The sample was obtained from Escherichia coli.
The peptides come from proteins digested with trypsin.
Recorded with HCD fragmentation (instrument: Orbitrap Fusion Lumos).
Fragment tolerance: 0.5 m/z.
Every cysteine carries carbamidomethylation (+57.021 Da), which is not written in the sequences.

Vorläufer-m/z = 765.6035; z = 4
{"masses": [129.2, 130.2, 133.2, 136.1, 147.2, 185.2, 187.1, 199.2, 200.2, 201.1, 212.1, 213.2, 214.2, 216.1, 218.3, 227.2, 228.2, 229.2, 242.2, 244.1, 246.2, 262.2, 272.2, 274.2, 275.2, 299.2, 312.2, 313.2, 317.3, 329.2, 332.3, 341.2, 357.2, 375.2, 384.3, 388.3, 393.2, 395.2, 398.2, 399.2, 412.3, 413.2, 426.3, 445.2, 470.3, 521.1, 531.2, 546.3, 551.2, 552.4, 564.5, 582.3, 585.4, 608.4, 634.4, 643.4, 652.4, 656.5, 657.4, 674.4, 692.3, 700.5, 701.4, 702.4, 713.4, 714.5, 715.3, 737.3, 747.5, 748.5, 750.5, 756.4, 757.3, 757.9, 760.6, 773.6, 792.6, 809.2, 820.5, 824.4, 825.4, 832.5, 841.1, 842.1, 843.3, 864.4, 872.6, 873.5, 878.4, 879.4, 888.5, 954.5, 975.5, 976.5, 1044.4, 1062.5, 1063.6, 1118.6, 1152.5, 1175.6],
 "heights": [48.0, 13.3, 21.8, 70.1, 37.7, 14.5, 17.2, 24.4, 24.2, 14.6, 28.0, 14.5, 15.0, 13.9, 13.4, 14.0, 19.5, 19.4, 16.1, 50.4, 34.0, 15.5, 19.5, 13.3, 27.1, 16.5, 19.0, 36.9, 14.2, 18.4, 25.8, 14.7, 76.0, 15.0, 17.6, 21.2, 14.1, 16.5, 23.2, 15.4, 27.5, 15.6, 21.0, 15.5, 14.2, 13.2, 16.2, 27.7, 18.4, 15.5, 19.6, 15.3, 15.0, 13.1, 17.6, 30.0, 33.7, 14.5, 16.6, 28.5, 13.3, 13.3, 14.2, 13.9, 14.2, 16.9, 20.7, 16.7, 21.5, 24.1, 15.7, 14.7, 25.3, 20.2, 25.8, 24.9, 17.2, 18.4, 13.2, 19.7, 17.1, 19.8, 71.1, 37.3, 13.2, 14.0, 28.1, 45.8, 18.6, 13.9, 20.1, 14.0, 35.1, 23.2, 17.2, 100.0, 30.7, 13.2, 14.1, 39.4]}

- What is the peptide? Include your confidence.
  SGKYDTIICNYPNGDM[Oxidation]VGHTGVM[Oxidation]EAAVK [0.99]

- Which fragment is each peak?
  129.2 y1-H2O+; 136.1 imm. Y; 147.2 y1+; 228.2 y2-H2O+; 246.2 y2+; 299.2 y3-H2O+; 317.3 y3+; 388.3 y4+; 551.2 b5+; 634.4 b6-H2O+; 652.4 b6+; 747.5 b7-H2O+ or b20+++; 792.6 b14++; 820.5 y8+; 824.4 y16++; 841.1 b15-H2O++; 878.4 b8+; 954.5 y18++; 1152.5 b10+

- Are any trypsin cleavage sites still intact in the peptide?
  Missed sites: 1, after K3.